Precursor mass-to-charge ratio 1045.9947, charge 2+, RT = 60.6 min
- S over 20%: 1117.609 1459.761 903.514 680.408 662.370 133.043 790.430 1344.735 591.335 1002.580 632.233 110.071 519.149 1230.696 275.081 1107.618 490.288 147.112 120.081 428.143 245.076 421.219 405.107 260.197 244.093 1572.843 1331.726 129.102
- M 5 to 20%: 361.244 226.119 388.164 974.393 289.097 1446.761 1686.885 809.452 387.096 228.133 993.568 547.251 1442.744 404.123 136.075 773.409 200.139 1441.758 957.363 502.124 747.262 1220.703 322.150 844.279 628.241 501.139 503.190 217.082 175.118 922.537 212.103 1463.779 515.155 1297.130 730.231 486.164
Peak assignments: 147.112: y1 +K; 260.197: y2 +I; 361.244: y3 +T; 490.288: y4 +E; 591.335: y5 +T; 662.370: y6 +A; 790.430: y7 +Q; 903.514: y8 +L; 1002.580: y9 +V; 1117.609: y10 +D; 1230.696: y11 +L; 1344.735: y12 +N; 1459.761: y13 +D; 1572.843: y14 +L; 1686.885: y15 +N; 245.076: b2 +N[Deamidated]E; 405.107: b3 +C[Carbamidomethyl]; 519.149: b4 +N; 632.233: b5 +L; 747.262: b6 +D; 974.393: b8 +NL; 129.102: y1-H2O; 773.409: y7-NH3; 1441.758: y13-H2O; 1442.744: y13-NH3; 387.096: b3-H2O; 501.139: b4-H2O; 502.124: b4-NH3; 730.231: b6-NH3; 844.279: b7-NH3; 957.363: b8-NH3; 217.082: a2; 200.139: int NL-CO; 228.133: int NL; 275.081: int C[Carbamidomethyl]N; 388.164: int C[Carbamidomethyl]NL; 404.123: int EC[Carbamidomethyl]N; 503.190: int C[Carbamidomethyl]NLD; 133.043: immonium C(cam)
Top candidate: N[Deamidated]EC[Carbamidomethyl]NLDNLDVLQATETIK (high); alternatively NEC[Carbamidomethyl]N[Deamidated]LDNLDVLQATETIK (very low)
Modified residues: deamidation on N1 and carbamidomethylation on C3
Elemental formula: C86H143N23O35S
Theoretical neutral mass: 2089.9838 Da
Explained intensity: 71%
Bonds covered: 16 of 17
Precursor neutral mass: 2089.975 Da
Residues the ladder does not order: N1-E2

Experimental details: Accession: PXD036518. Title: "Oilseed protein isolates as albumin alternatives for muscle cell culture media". Conditions of this sample: organism: Brassica napus; material: rapeseed protein isolate; extract: alkaline extraction, acid precipitation, soluble at pH 7.2, ultrafiltration 3 kDa. The digesting enzyme was trypsin. Mass spectrometer: Orbitrap Exploris 480. Fragmentation method: HCD.